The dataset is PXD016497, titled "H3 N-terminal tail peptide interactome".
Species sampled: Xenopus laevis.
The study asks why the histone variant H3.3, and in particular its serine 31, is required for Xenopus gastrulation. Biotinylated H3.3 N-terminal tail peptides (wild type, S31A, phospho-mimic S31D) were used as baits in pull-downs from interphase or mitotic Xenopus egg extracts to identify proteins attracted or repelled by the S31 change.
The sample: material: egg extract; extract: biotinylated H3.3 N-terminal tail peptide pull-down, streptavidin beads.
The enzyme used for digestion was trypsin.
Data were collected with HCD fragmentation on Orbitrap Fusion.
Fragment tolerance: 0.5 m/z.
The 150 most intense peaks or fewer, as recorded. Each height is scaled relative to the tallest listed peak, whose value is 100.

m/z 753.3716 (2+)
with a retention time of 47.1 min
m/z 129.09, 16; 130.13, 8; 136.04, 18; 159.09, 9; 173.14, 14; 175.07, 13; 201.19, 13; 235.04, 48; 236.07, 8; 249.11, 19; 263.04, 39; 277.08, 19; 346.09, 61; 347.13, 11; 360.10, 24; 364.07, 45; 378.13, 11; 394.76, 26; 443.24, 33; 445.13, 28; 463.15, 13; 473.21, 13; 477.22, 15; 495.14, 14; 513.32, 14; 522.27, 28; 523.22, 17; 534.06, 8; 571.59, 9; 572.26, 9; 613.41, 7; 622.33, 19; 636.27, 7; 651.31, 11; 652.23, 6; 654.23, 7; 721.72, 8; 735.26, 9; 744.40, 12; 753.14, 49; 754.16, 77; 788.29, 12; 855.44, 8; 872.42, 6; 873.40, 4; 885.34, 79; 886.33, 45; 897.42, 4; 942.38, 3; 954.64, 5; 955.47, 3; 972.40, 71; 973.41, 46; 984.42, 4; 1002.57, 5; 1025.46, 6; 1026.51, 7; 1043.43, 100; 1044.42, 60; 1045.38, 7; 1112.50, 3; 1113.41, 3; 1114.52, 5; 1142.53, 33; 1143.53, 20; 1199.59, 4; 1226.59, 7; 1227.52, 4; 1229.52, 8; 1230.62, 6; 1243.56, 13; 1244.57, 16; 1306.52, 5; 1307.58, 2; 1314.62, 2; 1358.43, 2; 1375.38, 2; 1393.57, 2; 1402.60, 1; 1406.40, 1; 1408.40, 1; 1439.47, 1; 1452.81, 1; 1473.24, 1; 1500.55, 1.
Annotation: y1 (175.07), y4 (522.27), y5 (651.31), y6 (788.29), y6(2+) (394.76), y7 (885.34), y7(2+) (443.24), y8 (972.40), y9 (1043.43), y10 (1142.53), y10(2+) (571.59), y11 (1243.56), y11(2+) (622.33), b2 (263.04), b3 (364.07), b4 (463.15), b5 (534.06), b8 (855.44), b9 (984.42), y9-18 (1025.46), y9-17 (1026.51), y9-18(2+) (513.32), y11-17 (1226.59), y11-18(2+) (613.41), b3-18 (346.09), b4-18 (445.13), a2 (235.04), precursor-18(2+) (744.40), y7 iso1 (886.33), y8 iso1 (973.41), y9 iso1 (1044.42), y10 iso1 (1143.53), y11-17 iso1 (1227.52)
Matches:
- DFTVASPHEFVTR, probability 99%
Elemental formula: C68H100N18O21
Calculated monoisotopic mass: 1504.7310 Da
Precursor mass error: -1.6 ppm
Matched intensity: 65%
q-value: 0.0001
Species: Xenopus laevis
Observed mass: 1504.729 Da
Order not shown by the fragments: D1-F2, F10-T12